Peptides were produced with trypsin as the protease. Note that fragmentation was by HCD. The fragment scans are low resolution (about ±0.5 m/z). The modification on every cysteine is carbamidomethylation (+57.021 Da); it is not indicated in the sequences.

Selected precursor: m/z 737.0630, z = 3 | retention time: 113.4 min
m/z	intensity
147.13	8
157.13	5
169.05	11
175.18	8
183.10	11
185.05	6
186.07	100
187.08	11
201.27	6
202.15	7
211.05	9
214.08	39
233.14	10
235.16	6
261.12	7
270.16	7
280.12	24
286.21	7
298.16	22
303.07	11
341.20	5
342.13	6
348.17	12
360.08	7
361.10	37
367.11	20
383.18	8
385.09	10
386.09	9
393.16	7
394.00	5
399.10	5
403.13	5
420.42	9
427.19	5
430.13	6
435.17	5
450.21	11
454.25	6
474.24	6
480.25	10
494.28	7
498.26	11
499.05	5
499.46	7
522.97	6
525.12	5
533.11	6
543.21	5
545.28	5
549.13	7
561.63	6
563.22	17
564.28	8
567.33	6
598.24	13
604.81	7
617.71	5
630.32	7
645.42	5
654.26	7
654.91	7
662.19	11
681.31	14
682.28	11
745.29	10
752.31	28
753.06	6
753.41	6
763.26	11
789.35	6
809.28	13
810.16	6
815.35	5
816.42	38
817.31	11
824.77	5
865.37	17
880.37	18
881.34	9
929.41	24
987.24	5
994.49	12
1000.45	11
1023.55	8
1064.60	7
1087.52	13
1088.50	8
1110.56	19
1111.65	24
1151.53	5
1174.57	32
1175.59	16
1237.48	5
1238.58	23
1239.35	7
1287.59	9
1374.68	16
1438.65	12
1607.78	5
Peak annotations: 175.18: y1; 303.07: y3; 450.21: y4; 563.22: y5; 662.19: y6; 809.28: y7; 880.37: y8; 1064.60: y10; 1151.53: y11; 1238.58: y12; 1438.65: y14; 824.77: y16²⁺; 214.08: b2; 361.10: b3; 474.24: b4; 157.13: y1-H2O; 545.28: y5-H2O; 543.21: b5-H2O; 186.07: a2; 630.32: a6; 816.42: y16-H2O²⁺ or y16-NH3²⁺; 564.28: y5 iso1; 810.16: y7 iso1; 881.34: y8 iso1
Potential peptides:
1. NVFISPLSISSALAM(+15.99)VLM(+15.99)GAR (50%)
2. NVFISPLSLSSALAM(+15.99)VLM(+15.99)GAR (50%)
Measured neutral mass: 2208.167 Da